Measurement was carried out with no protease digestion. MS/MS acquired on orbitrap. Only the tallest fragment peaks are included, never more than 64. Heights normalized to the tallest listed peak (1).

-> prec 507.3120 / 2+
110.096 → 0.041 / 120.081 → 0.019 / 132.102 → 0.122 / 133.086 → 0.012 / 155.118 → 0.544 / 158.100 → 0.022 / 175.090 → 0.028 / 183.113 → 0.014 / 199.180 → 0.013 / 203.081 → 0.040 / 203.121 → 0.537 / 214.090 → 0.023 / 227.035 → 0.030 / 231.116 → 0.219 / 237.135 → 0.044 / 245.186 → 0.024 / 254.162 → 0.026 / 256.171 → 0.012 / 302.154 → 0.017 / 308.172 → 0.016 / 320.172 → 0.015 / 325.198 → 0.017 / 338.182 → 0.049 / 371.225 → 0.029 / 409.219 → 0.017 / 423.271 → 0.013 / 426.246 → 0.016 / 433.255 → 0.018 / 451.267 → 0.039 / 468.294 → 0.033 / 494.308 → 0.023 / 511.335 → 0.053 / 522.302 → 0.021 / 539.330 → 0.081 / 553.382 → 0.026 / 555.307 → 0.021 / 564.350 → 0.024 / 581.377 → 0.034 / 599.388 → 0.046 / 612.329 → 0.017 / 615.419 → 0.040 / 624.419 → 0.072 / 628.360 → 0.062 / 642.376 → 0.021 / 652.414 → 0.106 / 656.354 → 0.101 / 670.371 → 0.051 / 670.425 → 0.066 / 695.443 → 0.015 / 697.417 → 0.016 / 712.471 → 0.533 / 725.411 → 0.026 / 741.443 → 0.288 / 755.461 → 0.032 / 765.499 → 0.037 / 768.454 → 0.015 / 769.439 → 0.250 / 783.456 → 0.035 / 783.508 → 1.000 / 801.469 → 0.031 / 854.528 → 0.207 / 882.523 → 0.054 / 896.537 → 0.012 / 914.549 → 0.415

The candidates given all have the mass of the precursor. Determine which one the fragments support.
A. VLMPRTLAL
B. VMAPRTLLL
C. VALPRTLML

B, which is VMAPRTLLL. Looking at matched b and y ions, we get 5 for A, 12 for B and 3 for C.

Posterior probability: 0.99
Interpreted peaks:
- y1, 132.102
- a2, 203.121
- b2, 231.116
- y2, 245.186
- internal PR, 254.162
- b3, 302.154
- internal APR, 325.198
- internal APRT, 426.246
- b8-17^2, 433.255
- internal PRTL, 468.294
- b5, 555.307
- internal PRTLL, 581.377
- y5, 615.419
- a6, 628.360
- b6, 656.354
- y6-17, 695.443
- y6, 712.471
- a7, 741.443
- y7-18, 765.499
- b7, 769.439
- y7, 783.508
- a8, 854.528
- b8, 882.523
- y8-18, 896.537
- y8, 914.549